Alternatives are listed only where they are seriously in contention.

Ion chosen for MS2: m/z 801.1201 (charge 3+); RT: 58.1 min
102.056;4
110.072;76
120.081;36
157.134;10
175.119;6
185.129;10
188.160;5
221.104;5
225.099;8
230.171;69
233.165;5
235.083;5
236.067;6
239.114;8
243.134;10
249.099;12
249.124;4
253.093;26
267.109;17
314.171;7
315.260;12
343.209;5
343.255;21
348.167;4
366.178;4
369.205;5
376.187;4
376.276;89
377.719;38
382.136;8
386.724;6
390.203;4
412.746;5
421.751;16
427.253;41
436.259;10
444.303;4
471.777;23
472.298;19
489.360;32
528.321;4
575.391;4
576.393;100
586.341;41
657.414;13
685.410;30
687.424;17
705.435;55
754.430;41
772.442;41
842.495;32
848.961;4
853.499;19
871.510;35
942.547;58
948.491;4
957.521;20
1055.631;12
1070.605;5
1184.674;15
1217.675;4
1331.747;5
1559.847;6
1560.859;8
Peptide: [TMT6plex]-LENVSVALEFLDHESIK[TMT6plex] - 99%
Formula: C103[13C]8H179N23[15N]2O33; Monoisotopic mass: 2400.3306 Da; Precursor mass error: +3.3 ppm; Share of listed intensity explained: 86%; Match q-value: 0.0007; From protein: Filamin-B (Flnb, Q80X90); Organism: Mus musculus; Observed mass: 2400.338 Da; Order not fixed by the main ion series: none
Assignments:
102.056;4 <imm. E>
110.072;76 <imm. H>
120.081;36 <imm. F>
157.134;10 <int. AL-CO>
175.119;6 <none>
185.129;10 <int. AL>
188.160;5 <none>
221.104;5 <none>
225.099;8 <int. DH-CO>
230.171;69 <cleaved tag>
233.165;5 <none>
235.083;5 <none>
236.067;6 <none>
239.114;8 <int. HE-CO>
243.134;10 <int. LE>
249.099;12 <int. HE-H2O>
249.124;4 <none>
253.093;26 <int. DH>
267.109;17 <int. HE>
314.171;7 <int. ALE>
315.260;12 <a(1)+>
343.209;5 <none>
343.255;21 <b(1)+>
348.167;4 <none>
366.178;4 <int. LDH>
369.205;5 <none>
376.187;4 <int. FLD>
376.276;89 <y(1)+>
377.719;38 <none>
382.136;8 <int. DHE>
386.724;6 <none>
390.203;4 <int. LEF>
412.746;5 <y(5)-H2O++>
421.751;16 <y(5)++>
427.253;41 <none>
436.259;10 <none>
444.303;4 <a(2)+>
471.777;23 <none>
472.298;19 <b(2)+>
489.360;32 <y(2)+>
528.321;4 <none>
575.391;4 <none>
576.393;100 <y(3)+>
586.341;41 <b(3)+>
657.414;13 <a(4)+>
685.410;30 <b(4)+>
687.424;17 <y(4)-H2O+>
705.435;55 <y(4)+>
754.430;41 <b(5)-H2O+>
772.442;41 <b(5)+>
842.495;32 <y(5)+>
848.961;4 <b(13)++>
853.499;19 <b(6)-H2O+>
871.510;35 <b(6)+>
942.547;58 <b(7)+>
948.491;4 <b(15)-NH3++>
957.521;20 <y(6)+>
1055.631;12 <b(8)+>
1070.605;5 <y(7)+>
1184.674;15 <b(9)+>
1217.675;4 <y(8)+>
1331.747;5 <b(10)+>
1559.847;6 <b(12)+>
1560.859;8 <b(12)+ M+1>

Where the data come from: The analysed material came from Mus musculus. Recorded for this sample: strain: C57BL/6 background; material: tibialis anterior muscle; health: mixed: healthy and Duchenne muscular dystrophy models; multiplexed genotypes: wild type, mdx, mdx52 (3 mice each); fraction: IEF fraction 41. Enzyme used for proteolysis: trypsin. The instrument was Q Exactive, and the fragmentation method was HCD.